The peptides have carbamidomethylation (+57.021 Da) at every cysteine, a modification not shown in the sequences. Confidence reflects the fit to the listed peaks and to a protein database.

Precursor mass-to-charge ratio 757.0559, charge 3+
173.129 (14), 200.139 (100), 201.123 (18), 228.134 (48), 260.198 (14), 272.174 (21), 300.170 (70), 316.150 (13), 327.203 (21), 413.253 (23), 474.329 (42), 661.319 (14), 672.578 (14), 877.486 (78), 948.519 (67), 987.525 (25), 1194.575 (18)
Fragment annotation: 260.198 = y2 +LK; 474.329 = y4 +TL; 877.486 = y8; 948.519 = y9 +A; 1194.575 = y11 +DM; 228.134 = b2 +NL; 327.203 = b3 +V; 661.319 = b6 +GNY; 200.139 = a2; 173.129 = internal-SL-CO; 201.123 = internal-SL; 316.150 = internal-SLD
Assignment: NLVGNYITSLDMAGCSVTLLK, probability 90%
Modifications: only the fixed ones | Precursor mass error: -1.5 ppm | Share of listed intensity explained: 74% | Backbone bonds with an ion: 8 of 20 | Source protein: phosphoenolpyruvate--glycerone phosphotransferase (dhaK, A0AAJ6AQX5) | Protein positions: 288-308 | Stretches of unproven order: N1-L2, G4-Y6, I7-L10, D11-M12, G14-V17, T18-L19, L20-K21

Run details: The sample originates from Microbacterium sp. The sample: strain: HG3. Proteolysis was carried out with trypsin. Instrument: Q Exactive HF.